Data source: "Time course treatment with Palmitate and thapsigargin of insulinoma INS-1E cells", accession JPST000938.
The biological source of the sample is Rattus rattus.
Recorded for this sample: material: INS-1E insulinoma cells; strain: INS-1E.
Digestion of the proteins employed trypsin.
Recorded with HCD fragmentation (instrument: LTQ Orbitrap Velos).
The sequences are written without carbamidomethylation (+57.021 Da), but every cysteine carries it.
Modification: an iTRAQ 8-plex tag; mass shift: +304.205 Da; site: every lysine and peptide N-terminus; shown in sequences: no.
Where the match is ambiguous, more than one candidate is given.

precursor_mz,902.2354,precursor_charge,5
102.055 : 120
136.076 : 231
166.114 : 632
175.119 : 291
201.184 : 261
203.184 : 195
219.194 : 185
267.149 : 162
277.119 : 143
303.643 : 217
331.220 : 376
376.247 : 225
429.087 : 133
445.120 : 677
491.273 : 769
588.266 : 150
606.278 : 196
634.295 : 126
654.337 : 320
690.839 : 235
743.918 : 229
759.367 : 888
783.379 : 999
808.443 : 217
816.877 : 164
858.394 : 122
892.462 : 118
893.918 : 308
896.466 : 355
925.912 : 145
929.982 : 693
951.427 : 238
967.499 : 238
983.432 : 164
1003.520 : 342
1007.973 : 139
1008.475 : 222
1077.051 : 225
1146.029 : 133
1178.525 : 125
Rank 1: ADYEIASKEQDFFFELDAM(+15.99)DHLQSFIADCDRR
Reliability: 99%
Precursor mass error: +1.1 ppm
Share of listed intensity explained: 79%
Bonds covered: 20 of 31
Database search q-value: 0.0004
Order not shown by the fragments: S7-K8, Q10-D11, F14-L16, A18-M19, Q23-D28, C29-D30
Peak assignments:
m/z 175.119: y1
m/z 331.220: y2
m/z 166.114: y2++
m/z 606.278: y4
m/z 303.643: y4++
m/z 634.295: y10++
m/z 690.839: y11++
m/z 759.367: y12++
m/z 816.877: y13++
m/z 925.912: y15++
m/z 983.432: y16++
m/z 376.247: b1
m/z 491.273: b2
m/z 654.337: b3
m/z 783.379: b4
m/z 896.466: b5
m/z 967.499: b6
m/z 743.918: b8++
m/z 808.443: b9++
m/z 929.982: b11++
m/z 1003.520: b12++
m/z 1077.051: b13++
m/z 588.266: y4-H2O
m/z 893.918: y15-CH4SO++
m/z 951.427: y16-CH4SO++
m/z 277.119: int FE
m/z 102.055: E immonium
m/z 136.076: Y immonium